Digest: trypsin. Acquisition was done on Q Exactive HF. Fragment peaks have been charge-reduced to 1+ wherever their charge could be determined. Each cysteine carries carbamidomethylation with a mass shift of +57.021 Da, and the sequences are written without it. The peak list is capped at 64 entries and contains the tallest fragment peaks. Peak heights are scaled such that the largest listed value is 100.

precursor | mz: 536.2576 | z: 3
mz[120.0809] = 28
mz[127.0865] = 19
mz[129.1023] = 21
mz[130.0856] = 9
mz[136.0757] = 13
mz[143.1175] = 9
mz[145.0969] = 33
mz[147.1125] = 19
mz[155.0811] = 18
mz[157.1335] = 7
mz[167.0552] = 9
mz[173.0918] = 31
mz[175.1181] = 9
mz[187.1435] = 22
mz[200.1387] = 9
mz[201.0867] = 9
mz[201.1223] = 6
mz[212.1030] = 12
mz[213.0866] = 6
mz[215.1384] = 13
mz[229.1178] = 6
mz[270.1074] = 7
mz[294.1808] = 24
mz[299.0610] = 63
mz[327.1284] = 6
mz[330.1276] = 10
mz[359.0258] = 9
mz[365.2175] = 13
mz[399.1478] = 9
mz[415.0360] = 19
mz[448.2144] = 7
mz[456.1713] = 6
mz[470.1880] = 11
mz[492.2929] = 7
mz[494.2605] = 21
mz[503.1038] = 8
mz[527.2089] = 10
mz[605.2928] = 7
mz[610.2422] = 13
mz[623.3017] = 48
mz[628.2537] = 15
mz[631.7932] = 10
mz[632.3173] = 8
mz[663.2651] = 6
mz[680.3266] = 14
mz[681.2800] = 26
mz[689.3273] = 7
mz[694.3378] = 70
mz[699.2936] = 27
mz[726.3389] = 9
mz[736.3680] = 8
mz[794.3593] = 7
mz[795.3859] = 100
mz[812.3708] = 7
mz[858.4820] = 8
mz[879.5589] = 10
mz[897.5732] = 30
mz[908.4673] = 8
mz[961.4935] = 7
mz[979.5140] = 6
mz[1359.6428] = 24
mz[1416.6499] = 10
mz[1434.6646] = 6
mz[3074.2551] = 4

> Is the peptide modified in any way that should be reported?
Yes, this peptide carries deamidation on N5.

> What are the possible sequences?
1. ATGPN[Deamidated]GEALTAEEAFK (prob. 95%)

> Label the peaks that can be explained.
y7 (795.3859) | y6 (694.3378) | y5 (623.3017) | a2 (145.0969) | b2 (173.0918) | immonium F (120.0809) | b8 (699.2936) | b8-H2O (681.2800) | y2 (294.1808) | y13-H2O (1359.6428) | internal LT-CO (187.1435) | y1-H2O (129.1023) | y4 (494.2605) | y1 (147.1125) | b2-H2O (155.0811) | b7 (628.2537) | y13-H2O^2 (680.3266) | internal LT (215.1384) | b7-H2O (610.2422) | y3 (365.2175) | b3-H2O (212.1030) | internal PN[Deamidated]GEA (470.1880) | y12-H2O^2 (631.7932) | y14-H2O (1416.6499) | internal AEE (330.1276) | y1-NH3 (130.0856) | internal EA (201.0867) | internal PN[Deamidated]GE (399.1478) | y8 (908.4673) | b9-H2O (794.3593) | y13^2 (689.3273) | b9 (812.3708) | internal GPN[Deamidated] (270.1074) | y9-H2O (961.4935) | y5-H2O (605.2928) | y9 (979.5140) | internal PN[Deamidated] (213.0866) | y14 (1434.6646) | internal GPN[Deamidated]G (327.1284)

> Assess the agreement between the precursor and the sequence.
The theoretical value, m/z 536.2580, yields a relative error of -0.8 ppm.

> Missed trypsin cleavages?
No.

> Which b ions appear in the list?
b2, b7, b8 and b9.